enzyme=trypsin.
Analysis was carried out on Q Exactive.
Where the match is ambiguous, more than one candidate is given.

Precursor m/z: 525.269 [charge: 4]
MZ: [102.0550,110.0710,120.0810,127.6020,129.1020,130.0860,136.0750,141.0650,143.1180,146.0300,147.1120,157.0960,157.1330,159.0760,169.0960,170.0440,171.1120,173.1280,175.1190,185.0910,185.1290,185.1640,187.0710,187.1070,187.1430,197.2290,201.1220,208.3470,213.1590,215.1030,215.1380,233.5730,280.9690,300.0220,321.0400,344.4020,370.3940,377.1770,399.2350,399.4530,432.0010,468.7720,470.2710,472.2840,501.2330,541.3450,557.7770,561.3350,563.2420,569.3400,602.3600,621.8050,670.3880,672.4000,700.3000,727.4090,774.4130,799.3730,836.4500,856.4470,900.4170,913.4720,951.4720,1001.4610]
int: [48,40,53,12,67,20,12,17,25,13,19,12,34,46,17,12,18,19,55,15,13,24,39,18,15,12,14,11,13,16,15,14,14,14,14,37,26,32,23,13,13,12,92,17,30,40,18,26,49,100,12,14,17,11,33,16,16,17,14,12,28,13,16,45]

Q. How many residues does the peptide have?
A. A total of 20 residues.

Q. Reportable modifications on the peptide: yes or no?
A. The answer is no.

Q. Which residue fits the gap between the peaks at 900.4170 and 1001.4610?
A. With a residue mass of 101.0477, threonine (T) matches the gap of 101.0440.

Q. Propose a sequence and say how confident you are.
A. RIEAVTGEGAITTVHADSDR
Chance of being right: 0.99

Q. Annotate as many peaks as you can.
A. 102.06 immonium E, 110.07 immonium H, 175.12 y1, 377.18 y3, 399.24 b3, 470.27 b4, 501.23 y9²⁺, 541.35 a5, 557.78 y10²⁺, 563.24 y5, 569.34 b5, 621.81 y12²⁺, 670.39 b6, 700.30 y6, 727.41 b7, 799.37 y7, 856.45 b8, 900.42 y8, 913.47 b9, 1001.46 y9

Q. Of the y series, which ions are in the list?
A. y1, y3, y5, y6, y7, y8, y9, y10 and y12.

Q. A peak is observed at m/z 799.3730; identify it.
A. The ion at m/z 799.3730 is y7, corresponding to the last 7 residues (VHADSDR), charge 1+.

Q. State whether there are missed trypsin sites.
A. 1, located after R1.

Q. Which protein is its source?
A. Alanine--tRNA ligase (alaS, Q8X3W8, Escherichia coli), residues 694 to 713.